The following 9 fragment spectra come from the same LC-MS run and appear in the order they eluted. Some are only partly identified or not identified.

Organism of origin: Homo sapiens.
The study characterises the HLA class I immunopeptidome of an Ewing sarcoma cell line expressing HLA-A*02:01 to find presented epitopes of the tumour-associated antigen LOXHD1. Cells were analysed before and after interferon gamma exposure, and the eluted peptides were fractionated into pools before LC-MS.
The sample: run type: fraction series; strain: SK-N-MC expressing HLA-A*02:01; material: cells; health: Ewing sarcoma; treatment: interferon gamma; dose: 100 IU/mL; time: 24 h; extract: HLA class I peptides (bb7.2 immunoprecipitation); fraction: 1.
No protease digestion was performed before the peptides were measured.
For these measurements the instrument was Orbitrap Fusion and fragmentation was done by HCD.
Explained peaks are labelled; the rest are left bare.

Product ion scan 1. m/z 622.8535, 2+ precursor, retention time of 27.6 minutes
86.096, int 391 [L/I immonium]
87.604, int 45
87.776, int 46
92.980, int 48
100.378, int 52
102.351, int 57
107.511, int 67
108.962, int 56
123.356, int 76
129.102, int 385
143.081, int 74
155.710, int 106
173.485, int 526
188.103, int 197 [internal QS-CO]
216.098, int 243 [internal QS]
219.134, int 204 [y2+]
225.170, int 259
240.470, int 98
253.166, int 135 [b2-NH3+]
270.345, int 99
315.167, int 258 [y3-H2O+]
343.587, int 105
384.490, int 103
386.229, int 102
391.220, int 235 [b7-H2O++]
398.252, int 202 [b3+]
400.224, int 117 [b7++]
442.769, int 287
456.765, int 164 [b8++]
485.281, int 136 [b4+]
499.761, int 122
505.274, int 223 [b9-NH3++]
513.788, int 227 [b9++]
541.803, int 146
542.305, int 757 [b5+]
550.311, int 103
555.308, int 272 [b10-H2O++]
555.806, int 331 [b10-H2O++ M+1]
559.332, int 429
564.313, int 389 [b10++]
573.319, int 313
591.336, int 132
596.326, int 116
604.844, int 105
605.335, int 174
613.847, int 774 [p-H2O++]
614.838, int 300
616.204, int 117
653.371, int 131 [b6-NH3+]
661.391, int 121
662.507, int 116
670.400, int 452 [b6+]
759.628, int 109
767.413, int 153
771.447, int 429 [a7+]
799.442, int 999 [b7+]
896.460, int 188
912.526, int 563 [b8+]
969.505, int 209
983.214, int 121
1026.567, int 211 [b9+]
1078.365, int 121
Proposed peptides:
* RLQSGKEINTV (high, 98%)
Bonds covered: 8 of 10

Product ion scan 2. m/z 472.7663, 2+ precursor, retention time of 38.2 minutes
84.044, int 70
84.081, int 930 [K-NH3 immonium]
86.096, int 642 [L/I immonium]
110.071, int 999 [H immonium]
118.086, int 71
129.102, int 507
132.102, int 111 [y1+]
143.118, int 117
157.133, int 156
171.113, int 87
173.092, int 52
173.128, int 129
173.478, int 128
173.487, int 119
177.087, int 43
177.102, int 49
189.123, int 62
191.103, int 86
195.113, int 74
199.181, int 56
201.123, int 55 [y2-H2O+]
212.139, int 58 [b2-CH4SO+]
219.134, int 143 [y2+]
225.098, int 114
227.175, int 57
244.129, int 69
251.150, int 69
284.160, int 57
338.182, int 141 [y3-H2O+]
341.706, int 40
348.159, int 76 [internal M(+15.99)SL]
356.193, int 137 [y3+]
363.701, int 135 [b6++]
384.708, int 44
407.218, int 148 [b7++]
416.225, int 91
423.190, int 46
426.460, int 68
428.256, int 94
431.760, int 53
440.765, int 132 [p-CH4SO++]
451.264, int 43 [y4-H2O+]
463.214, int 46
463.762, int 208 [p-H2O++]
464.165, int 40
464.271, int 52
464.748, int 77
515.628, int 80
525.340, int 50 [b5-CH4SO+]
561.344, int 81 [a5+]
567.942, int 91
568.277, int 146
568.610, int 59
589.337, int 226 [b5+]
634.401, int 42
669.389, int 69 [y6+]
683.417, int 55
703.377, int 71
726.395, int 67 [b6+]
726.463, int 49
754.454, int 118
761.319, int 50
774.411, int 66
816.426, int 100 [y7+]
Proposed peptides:
* KM(+15.99)SLIHSI (fairly high, 90%)
Bonds covered: 5 of 7

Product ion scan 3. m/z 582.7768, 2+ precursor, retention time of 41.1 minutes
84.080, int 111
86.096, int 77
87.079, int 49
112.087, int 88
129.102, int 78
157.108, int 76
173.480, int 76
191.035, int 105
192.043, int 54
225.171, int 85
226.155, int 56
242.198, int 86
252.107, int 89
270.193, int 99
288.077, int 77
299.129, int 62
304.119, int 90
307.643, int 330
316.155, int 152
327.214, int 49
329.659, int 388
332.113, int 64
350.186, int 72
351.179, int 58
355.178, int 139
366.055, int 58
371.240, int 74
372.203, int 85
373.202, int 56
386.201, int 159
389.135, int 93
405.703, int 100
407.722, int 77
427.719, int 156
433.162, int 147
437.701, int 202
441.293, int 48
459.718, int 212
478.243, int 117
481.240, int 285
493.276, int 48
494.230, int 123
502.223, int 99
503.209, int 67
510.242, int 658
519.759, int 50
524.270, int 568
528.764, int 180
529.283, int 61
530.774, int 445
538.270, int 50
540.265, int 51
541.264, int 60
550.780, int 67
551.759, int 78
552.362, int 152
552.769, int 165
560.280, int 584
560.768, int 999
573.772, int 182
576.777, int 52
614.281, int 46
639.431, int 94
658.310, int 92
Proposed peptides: unassigned

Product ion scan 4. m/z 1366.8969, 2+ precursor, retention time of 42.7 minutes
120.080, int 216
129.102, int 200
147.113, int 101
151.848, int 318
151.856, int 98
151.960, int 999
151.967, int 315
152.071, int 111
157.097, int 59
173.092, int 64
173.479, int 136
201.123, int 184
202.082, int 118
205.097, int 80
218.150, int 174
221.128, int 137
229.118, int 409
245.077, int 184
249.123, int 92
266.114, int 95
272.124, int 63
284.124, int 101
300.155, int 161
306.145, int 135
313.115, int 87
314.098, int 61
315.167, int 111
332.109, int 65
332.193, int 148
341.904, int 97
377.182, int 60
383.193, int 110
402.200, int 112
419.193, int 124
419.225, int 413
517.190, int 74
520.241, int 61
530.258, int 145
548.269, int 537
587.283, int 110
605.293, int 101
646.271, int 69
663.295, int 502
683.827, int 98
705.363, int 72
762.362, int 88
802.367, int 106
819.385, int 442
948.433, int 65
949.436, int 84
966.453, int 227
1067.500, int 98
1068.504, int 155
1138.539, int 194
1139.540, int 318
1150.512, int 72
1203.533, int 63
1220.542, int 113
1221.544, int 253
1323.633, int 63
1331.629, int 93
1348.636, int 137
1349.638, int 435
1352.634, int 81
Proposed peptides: unidentified

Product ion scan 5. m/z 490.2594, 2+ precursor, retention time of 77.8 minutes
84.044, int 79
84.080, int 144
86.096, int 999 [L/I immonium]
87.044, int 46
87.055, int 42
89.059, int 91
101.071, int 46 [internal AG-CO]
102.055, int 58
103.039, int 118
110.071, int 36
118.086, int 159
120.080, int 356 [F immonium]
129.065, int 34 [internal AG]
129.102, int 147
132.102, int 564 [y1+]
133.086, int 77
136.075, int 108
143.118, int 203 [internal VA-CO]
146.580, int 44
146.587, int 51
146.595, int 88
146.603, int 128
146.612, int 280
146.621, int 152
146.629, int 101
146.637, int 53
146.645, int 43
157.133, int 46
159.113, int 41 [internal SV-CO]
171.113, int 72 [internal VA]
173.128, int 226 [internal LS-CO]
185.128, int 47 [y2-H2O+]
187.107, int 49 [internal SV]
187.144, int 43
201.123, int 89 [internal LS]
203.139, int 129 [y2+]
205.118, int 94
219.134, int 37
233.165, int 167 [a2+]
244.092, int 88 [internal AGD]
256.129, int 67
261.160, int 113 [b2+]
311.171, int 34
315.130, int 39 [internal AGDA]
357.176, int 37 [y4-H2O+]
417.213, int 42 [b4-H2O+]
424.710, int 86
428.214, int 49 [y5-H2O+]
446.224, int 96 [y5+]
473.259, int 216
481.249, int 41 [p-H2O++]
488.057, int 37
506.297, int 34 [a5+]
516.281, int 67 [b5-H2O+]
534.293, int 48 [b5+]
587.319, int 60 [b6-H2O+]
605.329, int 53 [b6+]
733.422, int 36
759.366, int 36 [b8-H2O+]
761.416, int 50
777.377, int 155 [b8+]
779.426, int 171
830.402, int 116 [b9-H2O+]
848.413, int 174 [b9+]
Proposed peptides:
* FLSSVAGDAL (fairly high, 95%)
Bonds covered: 5 of 9

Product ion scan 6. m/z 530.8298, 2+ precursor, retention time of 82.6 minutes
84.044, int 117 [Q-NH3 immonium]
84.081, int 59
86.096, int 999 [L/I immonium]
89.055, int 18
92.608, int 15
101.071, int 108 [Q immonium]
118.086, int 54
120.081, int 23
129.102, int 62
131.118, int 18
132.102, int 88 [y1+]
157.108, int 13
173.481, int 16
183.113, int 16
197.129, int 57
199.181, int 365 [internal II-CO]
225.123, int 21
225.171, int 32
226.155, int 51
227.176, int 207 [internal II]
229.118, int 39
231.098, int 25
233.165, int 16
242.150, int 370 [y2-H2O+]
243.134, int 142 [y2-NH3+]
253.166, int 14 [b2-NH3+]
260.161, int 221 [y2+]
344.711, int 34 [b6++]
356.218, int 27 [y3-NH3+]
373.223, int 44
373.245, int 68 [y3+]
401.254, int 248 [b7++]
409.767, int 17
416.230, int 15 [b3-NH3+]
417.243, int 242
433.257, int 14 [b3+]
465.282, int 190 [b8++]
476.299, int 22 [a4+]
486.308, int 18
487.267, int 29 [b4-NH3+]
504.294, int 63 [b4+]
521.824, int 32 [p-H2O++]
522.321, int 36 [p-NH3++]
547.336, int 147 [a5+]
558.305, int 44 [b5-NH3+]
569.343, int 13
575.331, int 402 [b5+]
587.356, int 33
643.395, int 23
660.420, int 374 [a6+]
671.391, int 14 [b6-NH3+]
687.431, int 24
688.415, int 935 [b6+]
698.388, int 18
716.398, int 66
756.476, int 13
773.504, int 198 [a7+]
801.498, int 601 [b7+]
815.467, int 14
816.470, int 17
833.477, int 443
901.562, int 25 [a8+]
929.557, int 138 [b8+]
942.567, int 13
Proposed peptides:
* RLYAAIIQL (fairly high, 95%)
Bonds covered: 6 of 8

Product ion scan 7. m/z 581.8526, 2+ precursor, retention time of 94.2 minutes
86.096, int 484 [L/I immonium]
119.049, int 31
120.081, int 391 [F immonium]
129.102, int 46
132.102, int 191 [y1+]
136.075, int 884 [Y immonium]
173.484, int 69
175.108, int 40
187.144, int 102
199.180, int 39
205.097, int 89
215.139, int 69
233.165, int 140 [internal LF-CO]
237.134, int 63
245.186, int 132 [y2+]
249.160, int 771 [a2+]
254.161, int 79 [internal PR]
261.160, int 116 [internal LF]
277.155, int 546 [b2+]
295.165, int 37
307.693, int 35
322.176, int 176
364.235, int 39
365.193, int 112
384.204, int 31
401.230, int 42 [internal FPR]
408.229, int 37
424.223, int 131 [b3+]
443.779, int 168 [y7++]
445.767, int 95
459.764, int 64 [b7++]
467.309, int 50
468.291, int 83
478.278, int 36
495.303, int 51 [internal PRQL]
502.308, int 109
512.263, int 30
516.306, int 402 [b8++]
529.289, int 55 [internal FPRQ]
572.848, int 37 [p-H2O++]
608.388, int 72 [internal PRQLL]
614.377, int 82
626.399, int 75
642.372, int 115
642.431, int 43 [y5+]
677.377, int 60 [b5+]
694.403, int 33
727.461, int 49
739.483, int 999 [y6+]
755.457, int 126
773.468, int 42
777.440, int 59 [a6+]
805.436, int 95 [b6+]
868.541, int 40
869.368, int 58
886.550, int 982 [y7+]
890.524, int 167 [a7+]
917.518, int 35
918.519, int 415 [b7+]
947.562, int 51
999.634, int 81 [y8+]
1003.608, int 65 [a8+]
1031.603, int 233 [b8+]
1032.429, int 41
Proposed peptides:
* YLFPRQLLI (high, 99%)
Bonds covered: 8 of 8

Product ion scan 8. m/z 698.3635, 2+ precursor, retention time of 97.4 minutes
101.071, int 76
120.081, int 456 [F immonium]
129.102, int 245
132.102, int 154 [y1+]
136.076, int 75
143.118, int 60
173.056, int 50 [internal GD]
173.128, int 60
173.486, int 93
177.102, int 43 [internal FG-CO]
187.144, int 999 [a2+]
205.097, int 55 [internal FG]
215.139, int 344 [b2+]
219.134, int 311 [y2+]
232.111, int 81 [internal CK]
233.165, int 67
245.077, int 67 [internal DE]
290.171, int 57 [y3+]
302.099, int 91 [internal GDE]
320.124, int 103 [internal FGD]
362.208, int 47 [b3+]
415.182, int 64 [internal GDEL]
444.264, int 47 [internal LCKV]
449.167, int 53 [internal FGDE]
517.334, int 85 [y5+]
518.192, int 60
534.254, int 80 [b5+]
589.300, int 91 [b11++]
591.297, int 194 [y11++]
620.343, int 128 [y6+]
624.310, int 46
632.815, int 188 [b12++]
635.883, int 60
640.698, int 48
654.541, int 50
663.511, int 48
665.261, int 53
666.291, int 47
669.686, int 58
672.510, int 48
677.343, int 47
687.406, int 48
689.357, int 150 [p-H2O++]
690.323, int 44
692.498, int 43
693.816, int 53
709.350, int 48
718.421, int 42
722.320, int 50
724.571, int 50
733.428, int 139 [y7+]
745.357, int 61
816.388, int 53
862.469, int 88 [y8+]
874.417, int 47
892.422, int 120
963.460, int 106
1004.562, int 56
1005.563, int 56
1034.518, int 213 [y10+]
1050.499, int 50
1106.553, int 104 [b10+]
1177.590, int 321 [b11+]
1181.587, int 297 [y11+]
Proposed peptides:
* TLFGDELCKVASL (high, 99%)
Bonds covered: 9 of 12

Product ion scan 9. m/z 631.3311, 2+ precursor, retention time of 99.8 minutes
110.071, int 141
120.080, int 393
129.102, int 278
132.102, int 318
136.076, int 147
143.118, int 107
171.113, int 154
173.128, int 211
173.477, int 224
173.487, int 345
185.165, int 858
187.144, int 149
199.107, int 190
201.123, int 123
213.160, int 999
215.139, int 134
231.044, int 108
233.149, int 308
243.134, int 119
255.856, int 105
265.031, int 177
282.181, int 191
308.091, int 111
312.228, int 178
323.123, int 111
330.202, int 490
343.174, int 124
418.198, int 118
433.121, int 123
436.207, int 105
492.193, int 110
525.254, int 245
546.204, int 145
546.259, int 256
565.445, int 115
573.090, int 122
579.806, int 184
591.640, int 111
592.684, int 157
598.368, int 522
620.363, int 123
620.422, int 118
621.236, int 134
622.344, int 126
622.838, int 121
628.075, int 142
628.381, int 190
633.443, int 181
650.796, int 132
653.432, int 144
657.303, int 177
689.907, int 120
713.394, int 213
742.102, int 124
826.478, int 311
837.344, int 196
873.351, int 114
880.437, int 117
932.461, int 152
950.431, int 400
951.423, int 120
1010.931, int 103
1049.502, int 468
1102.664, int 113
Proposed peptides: no confident match